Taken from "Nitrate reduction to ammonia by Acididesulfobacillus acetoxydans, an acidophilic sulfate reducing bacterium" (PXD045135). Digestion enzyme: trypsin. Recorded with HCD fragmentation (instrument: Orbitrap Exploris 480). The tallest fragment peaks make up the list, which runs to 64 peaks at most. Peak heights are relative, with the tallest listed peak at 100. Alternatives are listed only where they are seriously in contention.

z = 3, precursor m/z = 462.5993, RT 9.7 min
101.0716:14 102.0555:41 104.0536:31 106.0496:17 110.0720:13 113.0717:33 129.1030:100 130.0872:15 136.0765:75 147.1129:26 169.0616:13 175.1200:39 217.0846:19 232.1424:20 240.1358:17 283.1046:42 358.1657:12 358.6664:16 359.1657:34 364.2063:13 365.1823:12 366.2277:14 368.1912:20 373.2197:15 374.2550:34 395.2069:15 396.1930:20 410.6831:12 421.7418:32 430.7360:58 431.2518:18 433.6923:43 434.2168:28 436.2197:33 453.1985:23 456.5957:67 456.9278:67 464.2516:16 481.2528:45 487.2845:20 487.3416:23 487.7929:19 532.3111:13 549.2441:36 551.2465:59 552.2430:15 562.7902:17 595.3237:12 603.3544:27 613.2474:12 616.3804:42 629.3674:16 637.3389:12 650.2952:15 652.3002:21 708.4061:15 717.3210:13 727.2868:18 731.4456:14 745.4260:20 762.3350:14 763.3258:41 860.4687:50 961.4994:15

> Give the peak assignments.
147.11: y1+
532.31: y4+
603.35: y5+
731.45: y6+
366.23: y6++
860.47: y7+
487.28: y8++
629.37: y11++
129.10: y1-H2O+
130.09: y1-NH3+
421.74: y7-H2O++
169.06: b2-NH3+
283.10: b3-NH3+
395.21: b4-H2O+
396.19: b4-NH3+
637.34: b6-H2O+
101.07: a1+
456.60: p-H2O+++
456.93: p-NH3+++
102.06: immonium E

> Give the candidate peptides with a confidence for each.
QGNLIEKAEQKK
Match probability: 99%
Likely co-fragmented peptide: M(ox)QHEANYTDEELAKR (4+, m/z 463.47): y1+ 175.12, y3+ 374.26, b5+ 613.25, y5+ 616.38, b6+ 727.29, y6+ 745.43, y8+ 961.50